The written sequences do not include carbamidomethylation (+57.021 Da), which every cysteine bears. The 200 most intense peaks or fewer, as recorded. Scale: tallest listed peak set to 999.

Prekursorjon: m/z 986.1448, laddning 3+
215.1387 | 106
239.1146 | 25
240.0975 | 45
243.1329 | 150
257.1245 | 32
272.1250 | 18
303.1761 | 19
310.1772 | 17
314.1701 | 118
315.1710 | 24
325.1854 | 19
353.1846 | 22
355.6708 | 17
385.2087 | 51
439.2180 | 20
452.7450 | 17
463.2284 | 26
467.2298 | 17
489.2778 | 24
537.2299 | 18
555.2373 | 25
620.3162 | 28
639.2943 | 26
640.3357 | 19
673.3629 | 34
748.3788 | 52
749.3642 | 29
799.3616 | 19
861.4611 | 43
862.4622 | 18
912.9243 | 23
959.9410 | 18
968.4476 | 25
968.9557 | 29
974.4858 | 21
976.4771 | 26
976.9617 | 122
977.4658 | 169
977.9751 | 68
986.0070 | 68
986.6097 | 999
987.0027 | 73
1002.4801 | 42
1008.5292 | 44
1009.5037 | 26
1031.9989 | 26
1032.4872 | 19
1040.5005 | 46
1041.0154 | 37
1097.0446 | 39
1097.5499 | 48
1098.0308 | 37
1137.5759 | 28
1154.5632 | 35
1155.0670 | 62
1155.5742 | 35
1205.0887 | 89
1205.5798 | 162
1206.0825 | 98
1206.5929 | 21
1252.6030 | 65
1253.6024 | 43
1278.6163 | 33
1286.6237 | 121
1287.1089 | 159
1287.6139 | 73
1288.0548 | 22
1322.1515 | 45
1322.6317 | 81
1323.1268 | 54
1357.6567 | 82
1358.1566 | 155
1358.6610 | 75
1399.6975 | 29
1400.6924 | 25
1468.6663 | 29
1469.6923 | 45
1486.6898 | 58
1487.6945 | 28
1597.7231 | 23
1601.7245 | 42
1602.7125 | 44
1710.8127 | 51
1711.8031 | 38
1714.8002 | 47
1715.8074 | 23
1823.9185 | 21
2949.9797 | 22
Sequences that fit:
1) LEAAYTDLQQILESEKDLEQAEEYK 98%
PTMs: none; Elemental formula: C129H202N30O49; Calculated mass: 2955.4237 Da; Precursor mass error: -3.8 ppm; Bonds covered: 17 of 24; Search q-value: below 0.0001; Observed mass: 2955.413 Da
Explained peaks:
a2 215.1387
b2 243.1329
int EAA 272.1250
y2 310.1772
b3 314.1701
b3 iso1 315.1710
b4 385.2087
y3 439.2180
y5 639.2943
y13^2 799.3616
b17^2 974.4858
y16^2 976.4771
y8 1009.5037
y17-17^2 1031.9989
y17^2 1040.5005
y18^2 1097.0446
y18^2 iso1 1097.5499
y19^2 1154.5632
y19^2 iso1 1155.0670
y19^2 iso2 1155.5742
y20^2 1205.0887
y20^2 iso1 1205.5798
y20^2 iso2 1206.0825
y20^2 iso3 1206.5929
y10 1252.6030
y10 iso1 1253.6024
y21^2 1286.6237
y22^2 1322.1515
y23^2 1357.6567
y23^2 iso1 1358.1566
y23^2 iso2 1358.6610
y12 1468.6663
y13 1597.7231
y14 1710.8127
y14 iso1 1711.8031
y15 1823.9185

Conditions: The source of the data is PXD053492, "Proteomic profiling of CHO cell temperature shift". The sample was sourced from Cricetulus griseus. The enzyme used for digestion was trypsin. Spectra from Orbitrap Eclipse, fragmentation method HCD.